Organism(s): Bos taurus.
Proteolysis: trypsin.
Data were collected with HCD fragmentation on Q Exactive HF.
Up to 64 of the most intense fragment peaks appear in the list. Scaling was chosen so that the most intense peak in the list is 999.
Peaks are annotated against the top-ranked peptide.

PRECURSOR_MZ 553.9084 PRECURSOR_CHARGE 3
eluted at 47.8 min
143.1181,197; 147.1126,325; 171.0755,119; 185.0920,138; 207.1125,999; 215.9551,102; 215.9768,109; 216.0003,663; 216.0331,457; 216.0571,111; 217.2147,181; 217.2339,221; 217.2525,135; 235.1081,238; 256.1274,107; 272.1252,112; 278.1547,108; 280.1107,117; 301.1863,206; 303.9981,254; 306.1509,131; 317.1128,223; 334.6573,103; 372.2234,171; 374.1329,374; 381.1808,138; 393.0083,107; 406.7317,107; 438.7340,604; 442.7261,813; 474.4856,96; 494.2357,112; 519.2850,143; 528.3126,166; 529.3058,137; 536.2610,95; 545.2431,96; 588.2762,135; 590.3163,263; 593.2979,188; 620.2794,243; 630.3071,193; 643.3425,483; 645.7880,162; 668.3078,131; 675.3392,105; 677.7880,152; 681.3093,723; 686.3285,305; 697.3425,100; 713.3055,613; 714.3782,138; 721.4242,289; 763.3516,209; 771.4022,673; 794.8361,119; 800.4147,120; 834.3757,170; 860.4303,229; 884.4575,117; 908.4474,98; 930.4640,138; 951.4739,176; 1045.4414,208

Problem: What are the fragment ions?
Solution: y(1) at 147.11, a(2) at 207.11, b(2) at 235.11, a(3) at 278.15, b(3) at 306.15, y(3) at 381.18, y(9)-CH4SO^2 at 588.28, y(9)^2 at 620.28, y(10)-CH4SO^2 at 645.79, y(10)^2 at 677.79, y(11)-CH4SO^2 at 681.31, y(11)^2 at 713.31, y(12)^2 at 794.84

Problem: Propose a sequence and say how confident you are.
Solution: AYADFYRNYDSM(ox)K (99%)